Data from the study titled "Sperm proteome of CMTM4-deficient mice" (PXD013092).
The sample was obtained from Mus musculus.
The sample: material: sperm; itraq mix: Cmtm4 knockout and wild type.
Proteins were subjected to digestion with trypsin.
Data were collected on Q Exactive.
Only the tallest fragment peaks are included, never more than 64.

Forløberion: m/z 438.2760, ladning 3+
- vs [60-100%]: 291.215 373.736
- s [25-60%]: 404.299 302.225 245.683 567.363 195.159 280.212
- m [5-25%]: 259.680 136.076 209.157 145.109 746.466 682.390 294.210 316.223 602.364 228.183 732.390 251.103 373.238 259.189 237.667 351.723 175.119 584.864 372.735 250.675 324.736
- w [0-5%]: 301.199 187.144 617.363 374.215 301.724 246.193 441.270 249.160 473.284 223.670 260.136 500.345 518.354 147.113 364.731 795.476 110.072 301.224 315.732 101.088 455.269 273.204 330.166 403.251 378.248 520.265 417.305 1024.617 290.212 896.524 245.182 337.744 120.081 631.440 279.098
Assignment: [+144.1021]-K[+144.1021]TLDYLK[+144.1021]
Conf.: fairly high
Alternative assignments: [+144.1021]-K[+144.1021]TLDYIK[+144.1021] - very low
The I/L forms fit the peaks equally well.
Monoisotopic mass: 1311.8128 Da | Error: -5.0 ppm | Matched intensity: 59% | Bond coverage: 6 of 6 | Precursor neutral mass: 1311.806 Da
Identified fragments (best match): 136.076 -> immonium Y, 145.109 -> tag ion, 209.157 -> b1 2+, 250.675 -> b2-H2O 2+, 251.103 -> internal DY-CO, 259.680 -> b2 2+, 273.204 -> y1-H2O, 279.098 -> internal DY, 291.215 -> y1, 316.223 -> b3 2+, 330.166 -> internal TLD, 364.731 -> b4-H2O 2+, 373.736 -> b4 2+, 404.299 -> y2, 417.305 -> b1, 455.269 -> b5 2+, 500.345 -> b2-H2O, 518.354 -> b2, 567.363 -> y3, 631.440 -> b3, 682.390 -> y4, 746.466 -> b4, 795.476 -> y5, 896.524 -> y6